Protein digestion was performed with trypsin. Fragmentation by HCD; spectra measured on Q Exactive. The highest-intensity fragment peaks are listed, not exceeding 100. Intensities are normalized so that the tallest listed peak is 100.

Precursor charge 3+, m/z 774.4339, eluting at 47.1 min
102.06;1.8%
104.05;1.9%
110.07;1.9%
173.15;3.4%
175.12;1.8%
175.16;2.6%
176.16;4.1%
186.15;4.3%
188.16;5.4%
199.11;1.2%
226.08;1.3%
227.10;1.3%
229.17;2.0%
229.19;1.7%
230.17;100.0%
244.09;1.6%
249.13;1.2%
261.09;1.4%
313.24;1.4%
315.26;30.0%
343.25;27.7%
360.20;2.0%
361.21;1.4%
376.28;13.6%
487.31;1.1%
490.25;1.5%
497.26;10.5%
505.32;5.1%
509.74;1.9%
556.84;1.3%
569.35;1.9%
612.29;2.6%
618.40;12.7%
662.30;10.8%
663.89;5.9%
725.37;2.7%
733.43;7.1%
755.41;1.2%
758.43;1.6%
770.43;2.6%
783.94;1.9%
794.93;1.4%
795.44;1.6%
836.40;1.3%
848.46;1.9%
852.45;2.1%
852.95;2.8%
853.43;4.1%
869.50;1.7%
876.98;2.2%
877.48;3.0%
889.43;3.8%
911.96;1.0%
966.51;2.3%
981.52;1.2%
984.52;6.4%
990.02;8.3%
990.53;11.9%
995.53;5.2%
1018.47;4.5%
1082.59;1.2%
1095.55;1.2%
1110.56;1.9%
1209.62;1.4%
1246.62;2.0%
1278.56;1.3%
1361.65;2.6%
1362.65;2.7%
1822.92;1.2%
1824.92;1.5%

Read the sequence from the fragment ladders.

Precursor record: m/z 774.4339 | charge 3+ | neutral mass 2320.280 Da.

y-ion ladder, read starting at the C-terminus, from H2O plus a proton (19.018):
y1 376.28: +357.26 = K(+229.16)
y2 505.32: +129.04 = tentatively E
y3 618.40: +113.08 = L/I
y4 733.43: +115.03 = D
y5 848.46: +115.03 = D
y6 995.53: +147.07 = F
y7 1110.56: +115.03 = D
y8 1209.62: +99.06 = V
From: last y ion; to: whole peptide (MH+); difference: 1111.67 = a gap of unknown composition

b ladder, starting at 1.007 for a proton, read from the N-terminus:
b1 343.25: +342.24 = L/I with the terminal +229.16
b3 569.35: +226.10 = a gap (could be E + P, in either order)
b? 755.41: +186.06 = a gap (could be W, or A + D, or E + G, in either order)

Given the precursor mass, the b ion at 755.41 and the y ion at 1209.62 break bonds that are 357.26 apart: K(+229.16)

Putting the steps together: [TMT6plex]-L[gap 226.10][gap 186.06]K[TMT6plex]VDFDDL[gap 129.04]K[TMT6plex]. This is not a full sequence. L is written for L/I.

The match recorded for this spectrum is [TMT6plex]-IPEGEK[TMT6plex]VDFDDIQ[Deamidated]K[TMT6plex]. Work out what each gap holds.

226.10 = PE (calculated 226.095)
186.06 = GE (calculated 186.064)
129.04 = Q[Deamidated] (calculated 129.043)
Peptide mass: 2320.277 Da (calculated).

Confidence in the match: confident, 99%
Peak assignments:
imm. E 102.06
cleaved tag 230.17
a1 315.26
b1 343.25
y1 376.28
y2-H2O 487.31
y2 505.32
b6²⁺ 556.84
b3 569.35
y3 618.40
b8²⁺ 663.89
y4 733.43
b5 755.41
int. PEGEK[TMT6plex] 770.43
y9²⁺ 783.94
b10²⁺ 794.93
b10²⁺ M+1 795.44
y5 848.46
b11²⁺ 852.45
b11²⁺ M+1 852.95
int. PEGEK[TMT6plex]V 869.50
y11²⁺ 876.98
y11²⁺ M+1 877.48
y13-NH3²⁺ 981.52
y13²⁺ 990.02
y13²⁺ M+1 990.53
y6 995.53
y7 1110.56
y8 1209.62